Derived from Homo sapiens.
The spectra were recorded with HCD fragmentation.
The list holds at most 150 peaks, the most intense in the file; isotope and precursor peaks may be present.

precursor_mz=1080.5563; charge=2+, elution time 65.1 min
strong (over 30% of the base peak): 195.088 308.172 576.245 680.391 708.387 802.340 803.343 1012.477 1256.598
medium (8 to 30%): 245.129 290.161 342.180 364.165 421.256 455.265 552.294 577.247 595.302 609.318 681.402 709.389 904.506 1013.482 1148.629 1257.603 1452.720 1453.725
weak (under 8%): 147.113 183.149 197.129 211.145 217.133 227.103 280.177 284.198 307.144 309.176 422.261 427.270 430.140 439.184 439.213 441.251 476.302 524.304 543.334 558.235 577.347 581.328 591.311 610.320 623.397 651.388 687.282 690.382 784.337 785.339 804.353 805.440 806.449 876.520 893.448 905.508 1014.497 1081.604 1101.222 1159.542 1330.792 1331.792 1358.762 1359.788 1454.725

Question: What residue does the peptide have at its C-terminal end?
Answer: Lysine, i.e. K.

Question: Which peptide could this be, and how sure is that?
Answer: HGILMGVPVPFPIPEPDGC(cam)K
How sure: 99%

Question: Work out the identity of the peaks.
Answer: y7 = 802.340, y5 = 576.245, b7 = 708.387, b3 = 308.172, a7 = 680.391, b2 = 195.088, y7 isotope = 803.343, y9 = 1012.477, y11 = 1256.598, b4 = 421.256, b6 = 609.318, y3 = 364.165, y13 = 1452.720, b3-H2O = 290.161, y13 isotope = 1453.725, b9 = 904.506, b7 isotope = 709.389, y5 isotope = 577.247, b5 = 552.294, int. PFPI = 455.265, y11 isotope = 1257.603, y9 isotope = 1013.482, int. PF = 245.129, int. PFP = 342.180, b11 = 1148.629, y5-H2O = 558.235, int. PVPFPI = 651.388, b9 isotope = 905.508, a3 = 280.177, b13 = 1358.762, int. PEPD = 439.184, int. PE = 227.103, b6 isotope = 610.320, int. PI-CO = 183.149, y10 = 1159.542, y2 = 307.144, y13 2nd isotope = 1454.725, b8 = 805.440, int. PF-CO = 217.133, b3 isotope = 309.176, b6-H2O = 591.311, int. PVPF = 441.251, y7-H2O = 784.337, int. GIL = 284.198, y1 = 147.113, int. PI = 211.145, y7 2nd isotope = 804.353, a5 = 524.304, int. VP = 197.129, y6-H2O = 687.282, b4 isotope = 422.261, b7-H2O = 690.382, y7-H2O isotope = 785.339, b8 isotope = 806.449, int. PDGC(cam) = 430.140

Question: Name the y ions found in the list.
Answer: y1, y2, y3, y5, y7, y9, y10, y11 and y13.